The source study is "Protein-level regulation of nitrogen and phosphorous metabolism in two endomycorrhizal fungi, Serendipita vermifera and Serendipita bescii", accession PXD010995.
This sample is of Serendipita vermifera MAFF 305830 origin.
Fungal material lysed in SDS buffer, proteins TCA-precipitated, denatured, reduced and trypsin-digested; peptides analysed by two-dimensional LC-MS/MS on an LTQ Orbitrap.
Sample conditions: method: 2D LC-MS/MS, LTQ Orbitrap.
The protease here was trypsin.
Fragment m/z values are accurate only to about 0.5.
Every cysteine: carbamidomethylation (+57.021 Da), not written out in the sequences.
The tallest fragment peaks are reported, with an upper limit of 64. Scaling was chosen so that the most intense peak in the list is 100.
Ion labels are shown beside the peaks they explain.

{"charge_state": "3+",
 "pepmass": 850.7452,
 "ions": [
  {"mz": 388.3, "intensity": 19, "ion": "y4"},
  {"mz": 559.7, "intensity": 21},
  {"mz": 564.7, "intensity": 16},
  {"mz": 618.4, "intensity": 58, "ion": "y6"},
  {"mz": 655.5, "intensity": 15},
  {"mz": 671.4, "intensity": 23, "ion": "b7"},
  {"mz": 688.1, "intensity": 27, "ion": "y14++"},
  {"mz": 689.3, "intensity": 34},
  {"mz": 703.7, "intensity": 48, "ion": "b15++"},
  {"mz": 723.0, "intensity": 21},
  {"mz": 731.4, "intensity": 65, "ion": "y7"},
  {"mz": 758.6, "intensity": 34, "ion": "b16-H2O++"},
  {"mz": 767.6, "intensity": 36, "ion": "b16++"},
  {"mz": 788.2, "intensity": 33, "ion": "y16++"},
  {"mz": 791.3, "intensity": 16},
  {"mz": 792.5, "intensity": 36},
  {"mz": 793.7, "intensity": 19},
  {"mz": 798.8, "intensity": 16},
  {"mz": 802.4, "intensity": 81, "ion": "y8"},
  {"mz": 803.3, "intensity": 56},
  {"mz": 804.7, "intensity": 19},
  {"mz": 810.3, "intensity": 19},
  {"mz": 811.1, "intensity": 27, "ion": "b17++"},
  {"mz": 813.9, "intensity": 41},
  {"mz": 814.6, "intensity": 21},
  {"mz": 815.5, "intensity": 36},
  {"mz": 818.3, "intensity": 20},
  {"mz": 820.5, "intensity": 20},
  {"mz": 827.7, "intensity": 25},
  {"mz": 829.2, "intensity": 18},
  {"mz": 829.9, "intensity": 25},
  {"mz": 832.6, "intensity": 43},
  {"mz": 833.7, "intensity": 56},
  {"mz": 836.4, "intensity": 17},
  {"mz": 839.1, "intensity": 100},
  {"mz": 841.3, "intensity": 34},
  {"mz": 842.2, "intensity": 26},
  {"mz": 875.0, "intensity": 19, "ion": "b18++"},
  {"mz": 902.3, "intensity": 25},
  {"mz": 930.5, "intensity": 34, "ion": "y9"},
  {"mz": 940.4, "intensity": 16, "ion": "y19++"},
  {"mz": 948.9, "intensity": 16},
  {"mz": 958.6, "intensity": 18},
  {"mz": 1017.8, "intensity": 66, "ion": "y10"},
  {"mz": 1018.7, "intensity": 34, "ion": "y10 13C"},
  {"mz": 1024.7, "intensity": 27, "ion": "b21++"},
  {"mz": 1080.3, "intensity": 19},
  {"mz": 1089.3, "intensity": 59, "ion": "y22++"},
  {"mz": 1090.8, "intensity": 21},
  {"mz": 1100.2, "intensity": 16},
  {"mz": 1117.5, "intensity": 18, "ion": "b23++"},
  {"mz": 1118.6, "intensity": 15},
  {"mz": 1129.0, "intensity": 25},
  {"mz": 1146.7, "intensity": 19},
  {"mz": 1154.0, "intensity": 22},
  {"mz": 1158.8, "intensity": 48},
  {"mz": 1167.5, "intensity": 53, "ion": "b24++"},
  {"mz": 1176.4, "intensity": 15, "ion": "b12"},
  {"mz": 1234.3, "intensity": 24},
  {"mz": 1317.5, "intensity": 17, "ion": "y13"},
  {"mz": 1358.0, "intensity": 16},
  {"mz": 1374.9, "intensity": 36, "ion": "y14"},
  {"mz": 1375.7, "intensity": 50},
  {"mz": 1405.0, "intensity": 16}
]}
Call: STGKPSIASM(ox)SLGGDQSQALDDAVAK
ID confidence: fairly confident
Other contenders: none
Modifications: oxidation on M10
Theoretical neutral mass: 2549.2279 Da
Mass error: -5.5 ppm
Share of listed intensity explained: 43%
Source protein: Peptidase S8/S53 domain-containing protein (M408DRAFT_21628, A0A0C3BH50)
Position in protein: 244-269
Protein's organism: Serendipita vermifera
Neutral mass: 2549.214 Da
Stretches of unproven order: S1-K4, P5-I7, A8-M10, S11-L12, G14-D15, A25-K26